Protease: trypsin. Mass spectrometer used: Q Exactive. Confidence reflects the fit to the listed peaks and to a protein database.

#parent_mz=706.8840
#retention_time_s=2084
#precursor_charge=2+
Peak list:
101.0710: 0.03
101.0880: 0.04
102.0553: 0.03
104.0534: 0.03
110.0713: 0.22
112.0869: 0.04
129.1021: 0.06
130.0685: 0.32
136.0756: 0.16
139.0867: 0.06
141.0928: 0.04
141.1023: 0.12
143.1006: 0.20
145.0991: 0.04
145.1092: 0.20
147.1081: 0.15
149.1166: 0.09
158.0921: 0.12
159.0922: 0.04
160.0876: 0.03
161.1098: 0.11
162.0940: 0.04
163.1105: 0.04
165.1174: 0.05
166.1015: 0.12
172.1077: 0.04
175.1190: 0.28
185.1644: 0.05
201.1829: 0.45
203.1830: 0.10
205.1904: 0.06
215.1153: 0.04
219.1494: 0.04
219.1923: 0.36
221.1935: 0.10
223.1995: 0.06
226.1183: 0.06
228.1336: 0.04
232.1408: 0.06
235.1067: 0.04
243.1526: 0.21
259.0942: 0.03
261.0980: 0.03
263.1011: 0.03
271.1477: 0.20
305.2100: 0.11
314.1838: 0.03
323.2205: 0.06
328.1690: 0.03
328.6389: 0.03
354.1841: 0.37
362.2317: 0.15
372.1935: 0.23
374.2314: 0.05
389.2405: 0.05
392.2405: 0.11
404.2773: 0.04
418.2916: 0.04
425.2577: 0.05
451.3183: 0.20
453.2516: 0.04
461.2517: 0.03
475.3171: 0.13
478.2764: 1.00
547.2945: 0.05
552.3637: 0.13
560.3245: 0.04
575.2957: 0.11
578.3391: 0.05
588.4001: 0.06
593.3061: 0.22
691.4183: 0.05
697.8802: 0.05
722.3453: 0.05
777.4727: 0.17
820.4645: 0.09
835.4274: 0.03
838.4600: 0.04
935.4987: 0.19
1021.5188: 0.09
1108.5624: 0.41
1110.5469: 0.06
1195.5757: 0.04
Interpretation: [+304.2054]-SSVLEN[+0.9840]FVGR - 99%
Chemical formula: C55[13C]7H101N16[15N]O20; Error: -5.6 ppm; Matched intensity: 29%; Bond coverage: 7 of 9; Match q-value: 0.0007; Measured neutral mass: 1411.753 Da; Residues the ladder does not order: S2-V3, F7-V8
Peak assignments: y4+ at 478.2764, y1+ at 175.1190, y5+ at 593.3061, b6+ at 935.4987, y1-NH3+ at 158.0921, b1+ at 392.2405, tag ion at 305.2100, b5+ at 820.4645, y9+ at 1021.5188, y2+ at 232.1408, y6+ at 722.3453, precursor-H2O++ at 697.8802, b3+ at 578.3391, b4+ at 691.4183, immonium R-NH3 at 112.0869, y2-NH3+ at 215.1153, b3-H2O+ at 560.3245, y7+ at 835.4274, y4-NH3+ at 461.2517, immonium E at 102.0553, y3-NH3+ at 314.1838